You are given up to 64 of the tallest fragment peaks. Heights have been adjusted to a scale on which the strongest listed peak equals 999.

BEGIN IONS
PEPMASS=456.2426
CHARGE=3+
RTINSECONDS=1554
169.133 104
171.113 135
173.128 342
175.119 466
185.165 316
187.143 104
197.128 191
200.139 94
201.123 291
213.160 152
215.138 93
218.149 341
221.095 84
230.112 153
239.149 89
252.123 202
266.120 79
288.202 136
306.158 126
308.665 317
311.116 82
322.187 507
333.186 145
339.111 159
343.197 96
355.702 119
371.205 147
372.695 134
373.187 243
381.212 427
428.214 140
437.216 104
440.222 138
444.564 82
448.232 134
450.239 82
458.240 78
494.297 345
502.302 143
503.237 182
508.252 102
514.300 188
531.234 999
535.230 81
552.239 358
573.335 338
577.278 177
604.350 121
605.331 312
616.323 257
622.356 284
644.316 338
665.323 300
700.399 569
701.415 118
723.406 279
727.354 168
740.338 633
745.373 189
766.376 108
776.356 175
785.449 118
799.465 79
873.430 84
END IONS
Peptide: VRDC(cam)LTQLYAK (0.99)
Molecular formula: C59H99N17O18S
Calculated monoisotopic mass: 1365.7075 Da
Error: -1.1 ppm
Explained intensity: 41%
Cleavages seen: 7 of 10
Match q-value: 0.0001
Measured neutral mass: 1365.706 Da
Residues whose order the peaks leave open: V1-D3, A10-K11
Fragment matches:
y_2-H2O+	200.139
y_2-NH3+	201.123
y_2+	218.149
b_2-NH3+	239.149
b_4++	266.120
int. LTQ	343.197
b_3+	371.205
b_6++	373.187
y_3+	381.212
b_7-H2O++	428.214
b_7++	437.216
parent-H2O+++	450.239
y_4+	494.297
a_4+	503.237
b_4+	531.234
y_5-NH3+	605.331
a_5+	616.323
y_5+	622.356
b_5+	644.316
y_6+	723.406
b_6-H2O+	727.354
b_6+	745.373
b_7+	873.430

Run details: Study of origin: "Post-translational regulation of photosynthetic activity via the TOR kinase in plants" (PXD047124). The sample comes from Nicotiana benthamiana. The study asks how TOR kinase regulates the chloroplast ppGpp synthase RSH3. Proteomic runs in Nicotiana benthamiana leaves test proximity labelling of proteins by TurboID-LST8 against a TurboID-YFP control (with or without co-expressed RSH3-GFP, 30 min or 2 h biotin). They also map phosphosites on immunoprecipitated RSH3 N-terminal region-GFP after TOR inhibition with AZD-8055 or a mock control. Recorded for this sample: material: leaf; treatment: biotin labelling; time: 2 h; extract: streptavidin enrichment of biotinylated proteins. The sample was digested using trypsin. Recorded with HCD fragmentation (instrument: Q Exactive).